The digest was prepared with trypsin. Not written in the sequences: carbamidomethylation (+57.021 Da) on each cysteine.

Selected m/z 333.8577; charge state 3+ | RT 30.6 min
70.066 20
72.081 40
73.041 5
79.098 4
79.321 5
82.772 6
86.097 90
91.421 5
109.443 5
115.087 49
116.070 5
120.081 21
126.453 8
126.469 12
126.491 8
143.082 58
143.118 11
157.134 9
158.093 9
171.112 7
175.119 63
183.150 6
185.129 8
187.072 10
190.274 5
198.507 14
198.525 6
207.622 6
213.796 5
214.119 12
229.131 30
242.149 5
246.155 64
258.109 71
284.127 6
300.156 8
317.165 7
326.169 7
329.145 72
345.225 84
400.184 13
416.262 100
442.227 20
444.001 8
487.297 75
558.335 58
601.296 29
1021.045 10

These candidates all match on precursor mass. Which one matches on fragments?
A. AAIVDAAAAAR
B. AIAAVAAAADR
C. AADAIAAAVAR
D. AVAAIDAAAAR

Which one? C, AADAIAAAVAR. b and y ions matched in the spectrum: 3 for A, 2 for B, 10 for C and 4 for D.

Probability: 99%
Fragment ions: 416.262 y4, 86.097 imm(L/I), 345.225 y3, 487.297 y5, 329.145 b4, 258.109 b3, 246.155 y2, 175.119 y1, 558.335 y6, 143.082 b2, 115.087 a2, 72.081 imm(V), 229.131 y2-NH3, 442.227 b5, 214.119 int(AAA), 143.118 int(AV-CO), 187.072 int(AD), 157.134 int(AI-CO), 158.093 y1-NH3, 300.156 int(DAI), 185.129 int(AI), 171.112 int(AV), 242.149 int(AAV)